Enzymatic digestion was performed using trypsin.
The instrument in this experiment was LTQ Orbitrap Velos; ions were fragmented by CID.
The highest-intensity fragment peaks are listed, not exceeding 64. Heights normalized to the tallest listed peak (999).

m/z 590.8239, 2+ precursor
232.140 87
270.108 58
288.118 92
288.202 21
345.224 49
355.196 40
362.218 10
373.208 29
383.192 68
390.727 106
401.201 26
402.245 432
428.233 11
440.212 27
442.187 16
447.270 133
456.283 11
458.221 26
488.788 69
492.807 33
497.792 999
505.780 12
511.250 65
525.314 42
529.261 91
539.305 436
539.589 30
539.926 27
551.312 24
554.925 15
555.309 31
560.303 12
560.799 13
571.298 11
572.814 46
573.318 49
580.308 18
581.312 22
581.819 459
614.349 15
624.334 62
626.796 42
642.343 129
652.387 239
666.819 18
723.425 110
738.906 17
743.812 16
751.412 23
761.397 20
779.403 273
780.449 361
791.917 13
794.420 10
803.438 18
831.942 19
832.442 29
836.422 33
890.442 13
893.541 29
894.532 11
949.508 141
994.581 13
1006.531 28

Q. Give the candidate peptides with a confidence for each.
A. AN(+0.98)TLGALHGIGR (prob. 99%)

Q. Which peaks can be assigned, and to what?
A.
- 497.79: y10++
- 581.82: parent-H2O++
- 539.31: y5
- 402.25: y4
- 780.45: y8
- 779.40: b8
- 652.39: y6
- 949.51: b10
- 447.27: y9++
- 642.34: b7
- 723.43: y7
- 390.73: y8++
- 288.12: b3
- 529.26: b6
- 232.14: y2
- 488.79: y10-H2O++
- 383.19: b4-H2O
- 511.25: b6-H2O
- 624.33: b7-H2O
- 270.11: b3-H2O
- 345.22: y3
- 836.42: b9
- 555.31: y11++
- 373.21: a4
- 1006.53: b11
- 440.21: b5-H2O
- 401.20: b4
- 458.22: b5
- 751.41: a8
- 761.40: b8-H2O
- 614.35: a7
- 994.58: y10
- 362.22: y7++